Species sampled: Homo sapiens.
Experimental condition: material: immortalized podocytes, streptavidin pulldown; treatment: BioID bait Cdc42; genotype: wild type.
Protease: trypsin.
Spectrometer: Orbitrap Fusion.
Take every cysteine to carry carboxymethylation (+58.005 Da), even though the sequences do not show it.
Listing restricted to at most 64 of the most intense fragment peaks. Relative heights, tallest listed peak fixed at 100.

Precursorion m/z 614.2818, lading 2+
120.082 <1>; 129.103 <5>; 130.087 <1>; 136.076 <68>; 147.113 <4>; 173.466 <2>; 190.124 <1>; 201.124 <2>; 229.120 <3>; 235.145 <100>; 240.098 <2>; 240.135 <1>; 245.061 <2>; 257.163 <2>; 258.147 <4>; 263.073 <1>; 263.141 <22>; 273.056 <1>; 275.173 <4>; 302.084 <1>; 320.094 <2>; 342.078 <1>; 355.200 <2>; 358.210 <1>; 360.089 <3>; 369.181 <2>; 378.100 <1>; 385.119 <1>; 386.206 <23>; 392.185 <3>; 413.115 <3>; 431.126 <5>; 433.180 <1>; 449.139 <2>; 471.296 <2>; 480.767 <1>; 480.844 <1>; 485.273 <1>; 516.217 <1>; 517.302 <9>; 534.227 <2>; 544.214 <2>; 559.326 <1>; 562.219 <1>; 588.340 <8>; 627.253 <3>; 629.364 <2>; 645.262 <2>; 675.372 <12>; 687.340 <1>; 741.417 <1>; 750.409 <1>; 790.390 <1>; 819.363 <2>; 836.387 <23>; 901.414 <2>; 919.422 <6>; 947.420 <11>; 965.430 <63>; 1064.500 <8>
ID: YVECSALT(fo)QK [85%]
Modified residues: formylation on T8
Chemical formula: C52H82N12O20S
Mass error: +0.1 ppm
Backbone bonds with an ion: 8 of 9
Measured neutral mass: 1226.549 Da
Residues the ladder does not order: L7-T8
Fragment annotation:
147.11	y1+ +K
275.17	y2+ +Q
517.30	y4+ +LT(fo)
588.34	y5+ +A
675.37	y6+ +S
836.39	y7+ +C
965.43	y8+ +E
1064.50	y9+ +V
263.14	b2+ +YV
392.19	b3+ +E
129.10	y1-H2O+
130.09	y1-NH3+
257.16	y2-H2O+
258.15	y2-NH3+
386.21	y3-H2O+
819.36	y7-NH3+
947.42	y8-H2O+
235.15	a2+
201.12	int(VE-CO)
229.12	int(VE)
302.08	int(CSA-H2O)
320.09	int(CSA)
360.09	int(ECS-H2O)
378.10	int(ECS)
433.18	int(CSAL)
449.14	int(ECSA)
136.08	imm(Y)